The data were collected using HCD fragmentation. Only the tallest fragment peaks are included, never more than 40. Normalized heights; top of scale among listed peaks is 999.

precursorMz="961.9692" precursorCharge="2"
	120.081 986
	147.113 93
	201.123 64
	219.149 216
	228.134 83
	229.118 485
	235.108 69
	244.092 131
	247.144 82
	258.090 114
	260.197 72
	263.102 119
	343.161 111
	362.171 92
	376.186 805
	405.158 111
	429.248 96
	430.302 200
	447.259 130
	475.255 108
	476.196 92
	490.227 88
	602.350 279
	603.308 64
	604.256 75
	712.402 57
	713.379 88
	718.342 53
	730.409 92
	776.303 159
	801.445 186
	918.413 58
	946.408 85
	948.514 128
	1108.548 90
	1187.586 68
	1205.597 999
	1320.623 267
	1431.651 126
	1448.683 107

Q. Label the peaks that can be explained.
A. 147.113 is y1, 260.197 is y2, 430.302 is y4, 602.350 is y6, 730.409 is y7, 801.445 is y8, 948.514 is y9, 1108.548 is y10, 1205.597 is y11, 1320.623 is y12, 1448.683 is y13, 229.118 is b2, 376.186 is b3, 475.255 is b4, 603.308 is b5, 718.342 is b6, 712.402 is y7-H2O, 713.379 is y7-NH3, 1187.586 is y11-H2O, 1431.651 is y13-NH3, 201.123 is a2, 447.259 is a4, 219.149 is internal-FV-CO, 228.134 is internal-VQ, 235.108 is internal-DF-CO, 244.092 is internal-QD, 247.144 is internal-FV, 258.090 is internal-PC[Carbamidomethyl], 263.102 is internal-DF, 343.161 is internal-VQD, 362.171 is internal-DFV, 405.158 is internal-PC[Carbamidomethyl]F, 476.196 is internal-PC[Carbamidomethyl]FA, 490.227 is internal-DFVQ, 604.256 is internal-PC[Carbamidomethyl]FAQ, 120.081 is imm. F

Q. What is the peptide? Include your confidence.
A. LDFVQDPC[Carbamidomethyl]FAQGDGLIK
Posterior probability: 0.99
Runners-up: none

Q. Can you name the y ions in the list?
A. y1, y2, y4, y6, y7, y8, y9, y10, y11, y12 and y13.

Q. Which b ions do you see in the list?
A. b2, b3, b4, b5 and b6.

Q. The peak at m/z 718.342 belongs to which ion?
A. m/z 718.342: b6, the first 6 residues (LDFVQD), charge 1+.

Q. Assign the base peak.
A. m/z 1205.597 is y11: the last 11 residues (PCFAQGDGLIK), charge 1+.